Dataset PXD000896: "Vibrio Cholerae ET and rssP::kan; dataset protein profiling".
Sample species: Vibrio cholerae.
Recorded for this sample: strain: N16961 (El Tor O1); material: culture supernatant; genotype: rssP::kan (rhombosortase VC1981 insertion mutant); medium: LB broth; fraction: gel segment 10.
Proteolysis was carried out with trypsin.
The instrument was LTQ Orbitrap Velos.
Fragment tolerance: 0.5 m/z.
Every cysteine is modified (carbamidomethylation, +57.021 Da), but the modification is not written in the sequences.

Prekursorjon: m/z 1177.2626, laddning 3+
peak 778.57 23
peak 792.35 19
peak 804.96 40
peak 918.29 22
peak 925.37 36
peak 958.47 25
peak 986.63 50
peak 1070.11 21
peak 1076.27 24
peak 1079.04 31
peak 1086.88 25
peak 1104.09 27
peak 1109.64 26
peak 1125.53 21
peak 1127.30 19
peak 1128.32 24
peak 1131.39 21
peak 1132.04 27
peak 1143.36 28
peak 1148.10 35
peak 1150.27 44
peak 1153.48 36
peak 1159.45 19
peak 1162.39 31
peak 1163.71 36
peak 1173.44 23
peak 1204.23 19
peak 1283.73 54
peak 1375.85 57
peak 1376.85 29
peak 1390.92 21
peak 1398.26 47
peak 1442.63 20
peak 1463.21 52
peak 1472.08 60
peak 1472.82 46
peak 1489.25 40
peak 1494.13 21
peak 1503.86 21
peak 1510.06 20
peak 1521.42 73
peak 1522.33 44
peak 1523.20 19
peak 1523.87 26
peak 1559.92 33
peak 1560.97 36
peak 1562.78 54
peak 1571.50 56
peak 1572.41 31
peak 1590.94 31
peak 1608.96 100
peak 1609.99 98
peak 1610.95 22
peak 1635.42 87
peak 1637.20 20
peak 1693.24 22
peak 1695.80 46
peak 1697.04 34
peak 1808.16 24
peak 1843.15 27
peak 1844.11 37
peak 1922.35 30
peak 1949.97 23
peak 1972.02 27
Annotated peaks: 804.96 y14 2+, 918.29 b18 2+, 1125.53 y9, 1283.73 y11, 1375.85 b14, 1376.85 b14 iso1, 1398.26 b27 2+, 1472.08 b28 2+, 1521.42 b29 2+, 1559.92 b16, 1560.97 b16 iso1, 1608.96 y14, 1609.99 y14 iso1, 1635.42 b31 2+, 1695.80 y15, 1843.15 y16, 1844.11 y16 iso1
First choice: KSAVVVSSESSQSVLAQFSPLDSAQDFFVVENK
Probability correct: 90%
Lower-ranked matches: none found
PTMs: none
Bonds covered: 11 of 32